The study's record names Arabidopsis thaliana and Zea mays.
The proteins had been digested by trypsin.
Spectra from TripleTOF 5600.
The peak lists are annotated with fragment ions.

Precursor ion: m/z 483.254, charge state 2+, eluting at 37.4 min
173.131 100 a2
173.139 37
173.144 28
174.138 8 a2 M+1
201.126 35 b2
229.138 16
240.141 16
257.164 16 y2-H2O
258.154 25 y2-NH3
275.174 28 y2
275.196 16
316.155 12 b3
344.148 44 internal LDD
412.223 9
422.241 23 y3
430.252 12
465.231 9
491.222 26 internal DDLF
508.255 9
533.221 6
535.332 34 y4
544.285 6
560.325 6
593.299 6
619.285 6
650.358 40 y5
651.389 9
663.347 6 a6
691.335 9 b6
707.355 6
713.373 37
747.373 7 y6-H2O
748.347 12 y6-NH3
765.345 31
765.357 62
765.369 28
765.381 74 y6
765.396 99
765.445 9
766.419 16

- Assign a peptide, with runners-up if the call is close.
  SLDDLFQK [very strong]